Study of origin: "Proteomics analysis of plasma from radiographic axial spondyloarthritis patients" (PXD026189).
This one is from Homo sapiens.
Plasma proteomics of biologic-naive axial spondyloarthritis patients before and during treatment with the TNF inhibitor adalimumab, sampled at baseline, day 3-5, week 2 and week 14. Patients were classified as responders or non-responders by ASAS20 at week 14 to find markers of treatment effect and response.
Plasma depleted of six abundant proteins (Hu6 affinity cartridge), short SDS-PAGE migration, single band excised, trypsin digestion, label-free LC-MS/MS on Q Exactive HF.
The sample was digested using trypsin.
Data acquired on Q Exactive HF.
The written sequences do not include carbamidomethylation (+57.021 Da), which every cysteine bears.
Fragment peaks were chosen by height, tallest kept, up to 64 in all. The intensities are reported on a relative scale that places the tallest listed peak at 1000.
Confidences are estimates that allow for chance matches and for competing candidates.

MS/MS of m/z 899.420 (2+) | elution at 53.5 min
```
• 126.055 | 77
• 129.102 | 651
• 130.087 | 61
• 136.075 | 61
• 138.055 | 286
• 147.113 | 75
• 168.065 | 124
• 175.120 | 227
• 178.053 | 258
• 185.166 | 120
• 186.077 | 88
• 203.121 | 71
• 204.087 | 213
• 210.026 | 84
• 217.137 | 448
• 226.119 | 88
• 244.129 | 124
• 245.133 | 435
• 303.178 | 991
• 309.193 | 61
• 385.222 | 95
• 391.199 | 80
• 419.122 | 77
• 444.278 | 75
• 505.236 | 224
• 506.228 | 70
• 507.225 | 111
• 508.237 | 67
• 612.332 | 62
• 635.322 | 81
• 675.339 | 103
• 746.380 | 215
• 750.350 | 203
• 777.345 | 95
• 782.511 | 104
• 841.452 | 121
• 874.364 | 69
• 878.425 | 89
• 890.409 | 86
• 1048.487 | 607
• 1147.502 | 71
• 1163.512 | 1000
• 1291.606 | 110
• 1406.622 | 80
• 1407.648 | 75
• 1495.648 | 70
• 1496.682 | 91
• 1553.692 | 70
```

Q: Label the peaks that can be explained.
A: 175.120 (y(1)) | 217.137 (a(2)) | 244.129 (int. DK) | 245.133 (b(2)) | 303.178 (y(2)) | 391.199 (int. FDK) | 505.236 (y(4)) | 506.228 (int. FDKN(+0.98)) | 507.225 (b(4)) | 635.322 (b(5)) | 675.339 (y(6)) | 746.380 (y(7)) | 750.350 (b(6)) | 777.345 (y(14)++) | 890.409 (precursor-H2O++) | 1048.487 (y(10)) | 1163.512 (y(11)) | 1291.606 (y(12)) | 1406.622 (y(13)) | 1495.648 (b(14)) | 1553.692 (y(14))

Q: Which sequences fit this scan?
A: MLFDKN(+0.98)GNMAGISDQR
Confidence: confident, 99%

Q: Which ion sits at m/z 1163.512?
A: The ion observed at m/z 1163.512 is y(11). It represents the last 11 residues (NGNMAGISDQR), charge 1+.

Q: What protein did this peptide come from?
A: Heparin cofactor 2 (SERPIND1, P05546), residues 416 to 431.